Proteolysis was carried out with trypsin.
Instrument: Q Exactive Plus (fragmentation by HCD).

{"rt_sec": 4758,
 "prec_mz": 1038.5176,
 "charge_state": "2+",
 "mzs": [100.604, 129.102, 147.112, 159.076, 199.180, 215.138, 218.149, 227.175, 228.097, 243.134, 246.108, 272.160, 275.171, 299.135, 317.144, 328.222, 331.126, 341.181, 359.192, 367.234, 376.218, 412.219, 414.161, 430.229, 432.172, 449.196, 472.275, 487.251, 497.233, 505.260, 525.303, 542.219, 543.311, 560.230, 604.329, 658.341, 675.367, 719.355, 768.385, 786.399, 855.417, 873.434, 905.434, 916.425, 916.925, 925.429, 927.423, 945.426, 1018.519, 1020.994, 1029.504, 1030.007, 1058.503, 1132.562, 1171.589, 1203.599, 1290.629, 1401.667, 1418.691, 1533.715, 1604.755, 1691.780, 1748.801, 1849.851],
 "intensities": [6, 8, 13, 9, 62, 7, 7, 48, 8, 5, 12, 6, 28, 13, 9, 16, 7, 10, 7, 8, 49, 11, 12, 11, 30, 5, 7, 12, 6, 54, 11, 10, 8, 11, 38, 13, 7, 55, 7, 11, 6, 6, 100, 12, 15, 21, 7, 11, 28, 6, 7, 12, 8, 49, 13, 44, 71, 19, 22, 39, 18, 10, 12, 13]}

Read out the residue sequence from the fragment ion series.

For the precursor at m/z 1038.5176 in charge state 2+, the neutral mass is 2075.021 Da.

y ladder as read from the C-terminus, with water plus a proton (19.018) as the base:
y1 147.112: +128.094 = K
y2 218.149: +71.037 = A
y3 275.171: +57.022 = G
y4 376.218: +101.047 = T
y5 505.260: +129.042 = E
y6 604.329: +99.069 = V
y7 719.355: +115.026 = D
y8 905.434: +186.079 = W
y9 1018.519: +113.085 = L/I
y10 1132.562: +114.043 = N
y11 1203.599: +71.037 = A
y12 1290.629: +87.030 = S
y13 1418.691: +128.062 = Q
y14 1533.715: +115.024 = D
y15 1604.755: +71.040 = A
y16 1691.780: +87.025 = S
y17 1748.801: +57.021 = G
y18 1849.851: +101.050 = T
MH+ - last y ion: 226.18 = maybe L/I + L/I

b fragments, read from the N-terminus, starting with one proton (1.007):
b2 227.175: +226.168 = maybe L/I + L/I
b3 328.222: +101.047 = T
b5 472.275: +144.053 = a gap that could be G + S
b6 543.311: +71.036 = A
b7 658.341: +115.030 = D
b8 786.399: +128.058 = Q
b9 873.434: +87.035 = S
b11 1058.503: +185.069 = a gap that could be A + N, or G + Q
b12 1171.589: +113.086 = L/I

Sequence with mass gaps: <226.168>TGSADQSANLWDVETGAK. Any L could be I.

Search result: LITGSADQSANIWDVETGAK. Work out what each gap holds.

226.168 Da is LI, whose residues add up to 226.168.
Calculated mass 2075.017 Da; observed 2075.021 Da.

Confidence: very high
Assigned peaks: 147.112 is y_1; 218.149 is y_2; 275.171 is y_3; 376.218 is y_4; 505.260 is y_5; 604.329 is y_6; 719.355 is y_7; 905.434 is y_8; 1018.519 is y_9; 1132.562 is y_10; 1203.599 is y_11; 1290.629 is y_12; 1418.691 is y_13; 1533.715 is y_14; 1604.755 is y_15; 1691.780 is y_16; 1748.801 is y_17; 1849.851 is y_18; 925.429 is y_18++; 227.175 is b_2; 328.222 is b_3; 472.275 is b_5; 543.311 is b_6; 658.341 is b_7; 786.399 is b_8; 873.434 is b_9; 1058.503 is b_11; 1171.589 is b_12; 129.102 is y_1-H2O; 359.192 is y_4-NH3; 487.251 is y_5-H2O; 1401.667 is y_13-NH3; 916.425 is y_18-H2O++; 367.234 is b_4-H2O; 525.303 is b_6-H2O; 768.385 is b_8-H2O; 855.417 is b_9-H2O; 199.180 is a_2; 1029.504 is parent-H2O++; 1030.007 is parent-NH3++; 159.076 is internal TG; 215.138 is internal IT; 228.097 is internal TGS-H2O; 246.108 is internal TGS; 272.160 is internal ITG; 317.144 is internal TGSA; 331.126 is internal DQS; 916.925 is y_18-H2O++ isotope